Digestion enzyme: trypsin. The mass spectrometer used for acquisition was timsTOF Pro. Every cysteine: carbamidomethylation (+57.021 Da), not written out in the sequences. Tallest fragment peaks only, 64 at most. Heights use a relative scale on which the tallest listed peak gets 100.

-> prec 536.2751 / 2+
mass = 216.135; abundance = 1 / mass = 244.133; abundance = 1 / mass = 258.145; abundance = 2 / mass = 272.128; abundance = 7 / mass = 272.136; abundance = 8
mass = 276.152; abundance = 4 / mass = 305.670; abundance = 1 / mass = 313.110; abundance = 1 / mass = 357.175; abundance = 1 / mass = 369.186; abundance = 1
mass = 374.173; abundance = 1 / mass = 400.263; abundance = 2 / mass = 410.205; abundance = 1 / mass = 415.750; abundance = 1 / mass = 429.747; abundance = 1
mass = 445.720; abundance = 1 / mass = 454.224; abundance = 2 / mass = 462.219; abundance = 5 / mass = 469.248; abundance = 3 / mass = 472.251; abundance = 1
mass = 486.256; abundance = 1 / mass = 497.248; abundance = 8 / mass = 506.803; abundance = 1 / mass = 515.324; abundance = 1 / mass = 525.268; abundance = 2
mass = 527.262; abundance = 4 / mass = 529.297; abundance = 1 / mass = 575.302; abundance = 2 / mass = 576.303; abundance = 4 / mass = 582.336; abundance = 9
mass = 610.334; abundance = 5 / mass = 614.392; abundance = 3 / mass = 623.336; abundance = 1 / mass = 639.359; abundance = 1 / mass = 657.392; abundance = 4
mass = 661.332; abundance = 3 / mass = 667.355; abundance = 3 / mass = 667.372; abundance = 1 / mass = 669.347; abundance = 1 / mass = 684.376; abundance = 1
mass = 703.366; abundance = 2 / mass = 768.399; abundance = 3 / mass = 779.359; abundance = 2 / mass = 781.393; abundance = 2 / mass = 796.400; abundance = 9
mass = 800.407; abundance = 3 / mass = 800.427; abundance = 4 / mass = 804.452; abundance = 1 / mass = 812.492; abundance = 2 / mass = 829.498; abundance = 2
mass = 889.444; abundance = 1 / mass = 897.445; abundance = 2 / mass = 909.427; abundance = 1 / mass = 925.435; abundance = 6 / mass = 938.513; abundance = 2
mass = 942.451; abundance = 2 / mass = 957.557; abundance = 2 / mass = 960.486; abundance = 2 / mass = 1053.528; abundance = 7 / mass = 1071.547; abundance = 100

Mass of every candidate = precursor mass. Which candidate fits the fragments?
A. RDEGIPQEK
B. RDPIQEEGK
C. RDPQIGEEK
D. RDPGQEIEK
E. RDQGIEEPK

The answer is C. For the b and y ions, the match counts are 5 for A, 8 for B, 13 for C, 7 for D and 3 for E.

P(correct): 0.99
Fragment ions:
y2-H2O: 258.15
b2: 272.14
y2: 276.15
b5++: 305.67
b3: 369.19
b8-H2O++: 454.22
y4: 462.22
b4: 497.25
PQIGE internal: 525.27
precursor-H2O++: 527.26
y5: 575.30
a5: 582.34
b5: 610.33
a6: 639.36
b6: 667.36
y6: 703.37
a7: 768.40
b7-NH3: 779.36
b7: 796.40
y7: 800.41
y8-H2O: 897.45
b8: 925.44
precursor: 1071.55